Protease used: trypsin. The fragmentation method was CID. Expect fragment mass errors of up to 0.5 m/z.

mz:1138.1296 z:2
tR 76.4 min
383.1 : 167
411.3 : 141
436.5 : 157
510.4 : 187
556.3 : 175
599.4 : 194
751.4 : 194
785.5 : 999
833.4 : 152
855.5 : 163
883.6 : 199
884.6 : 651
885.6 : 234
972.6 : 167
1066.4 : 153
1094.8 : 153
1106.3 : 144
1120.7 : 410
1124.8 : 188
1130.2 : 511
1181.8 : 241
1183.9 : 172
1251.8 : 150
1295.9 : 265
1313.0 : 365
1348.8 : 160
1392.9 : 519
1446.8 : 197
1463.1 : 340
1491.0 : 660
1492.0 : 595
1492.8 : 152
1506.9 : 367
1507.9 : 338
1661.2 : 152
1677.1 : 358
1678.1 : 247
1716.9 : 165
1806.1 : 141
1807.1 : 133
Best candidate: ARIDEGIQPNAILVPQQGVTR (probable, 90%)
Calculated monoisotopic mass: 2274.2444 Da
Precursor mass error: +0.1 ppm
Matched intensity: 44%
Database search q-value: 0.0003
Observed mass: 2274.245 Da
Residues whose order the peaks leave open: A1-Q8, P15-R21
Interpreted peaks:
556.3  y10^2
785.5  y7
855.5  a8
883.6  b8
884.6  y8
885.6  y8+i
1094.8  b10
1181.8  y11
1295.9  y12
1392.9  y13
1491.0  b14
1492.0  b14+i